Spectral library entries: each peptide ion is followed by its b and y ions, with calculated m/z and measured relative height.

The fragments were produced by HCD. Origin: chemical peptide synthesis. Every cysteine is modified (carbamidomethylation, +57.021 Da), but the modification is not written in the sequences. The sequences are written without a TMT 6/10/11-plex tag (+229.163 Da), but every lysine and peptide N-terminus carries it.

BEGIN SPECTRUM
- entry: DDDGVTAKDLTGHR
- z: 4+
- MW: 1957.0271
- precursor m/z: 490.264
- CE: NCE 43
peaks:
[156.5926,1] [y2^2]
[175.1190,42] [y1]
[185.1033,1] [y3^2]
[235.6271,2] [y4^2]
[312.1779,6] [y2]
[345.1971,10] [b1]
[369.1993,16] [y3]
[460.2241,33] [b2]
[470.2470,29] [y4]
[528.3116,15] [y7^2]
[563.8301,17] [y8^2]
[575.2510,63] [b3]
[583.3311,19] [y5]
[614.3540,32] [y9^2]
[632.2725,100] [b4]
[688.3589,5] [b9^2]
[698.3580,8] [y6]
[731.3409,10] [b5]
END SPECTRUM

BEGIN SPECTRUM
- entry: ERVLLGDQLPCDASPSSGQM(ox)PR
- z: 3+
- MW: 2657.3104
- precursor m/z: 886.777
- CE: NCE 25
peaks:
[175.1190,2] [y1]
[272.1717,3] [y2]
[419.2071,2] [y3]
[420.7789,3] [b5^2]
[438.2056,10] [y8^2]
[481.7216,3] [y9^2]
[506.8031,77] [b7^2]
[570.8323,32] [b8^2]
[627.3744,100] [b9^2]
[675.9008,8] [b10^2]
[691.3192,2] [y6]
[703.2953,75] [y13^2]
[755.9161,8] [b11^2]
[759.8374,10] [y14^2]
[813.4296,71] [b12^2]
[848.9481,25] [b13^2]
[875.4040,51] [y8]
[892.4641,58] [b14^2]
[962.4360,18] [y9]
[984.5065,4] [b16^2]
[1012.5989,6] [b7]
[1028.0226,6] [b17^2]
[1033.4731,28] [y10]
[1120.5626,5] [b19^2]
[1140.6575,8] [b8]
[1148.5001,9] [y11]
[1150.5597,3] [y21^2]
[1194.0803,5] [b20^2]
[1253.7415,45] [b9]
[1308.5308,5] [y12]
[1405.5835,41] [y13]
[1646.7261,7] [y15]
END SPECTRUM

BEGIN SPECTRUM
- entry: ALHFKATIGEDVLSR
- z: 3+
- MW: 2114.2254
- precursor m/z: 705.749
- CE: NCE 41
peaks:
[175.1190,69] [y1]
[262.1510,14] [y2]
[276.1788,6] [b3^2]
[301.2073,98] [b1]
[375.2350,9] [y3]
[414.2914,73] [b2]
[474.3035,100] [y4]
[528.3419,21] [b5^2]
[551.3503,41] [b3]
[563.8605,14] [b6^2]
[589.3304,15] [y5]
[614.3843,15] [b7^2]
[670.9264,4] [b8^2]
[698.4187,13] [b4]
[699.4371,10] [b9^2]
[709.4142,8] [y11^2]
[718.3730,3] [y6]
[763.9584,5] [b10^2]
[775.3945,20] [y7]
[782.9484,9] [y12^2]
[821.4719,34] [b11^2]
[851.4779,7] [y13^2]
[871.0061,3] [b12^2]
[888.4785,10] [y8]
[908.0200,2] [y14^2]
[927.5481,2] [b13^2]
[989.5262,12] [y9]
[1060.5634,13] [y10]
END SPECTRUM

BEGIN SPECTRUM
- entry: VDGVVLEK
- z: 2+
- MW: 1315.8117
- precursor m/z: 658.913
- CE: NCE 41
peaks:
[329.2386,43] [b1]
[376.2757,72] [y1]
[444.2656,100] [b2]
[501.2870,54] [b3]
[505.3183,44] [y2]
[600.3555,93] [b4]
[618.4024,59] [y3]
[699.4238,72] [b5]
[717.4708,41] [y4]
[812.5079,34] [b6]
[816.5392,6] [y5]
[873.5607,42] [y6]
[941.5505,21] [b7]
[988.5876,27] [y7]
END SPECTRUM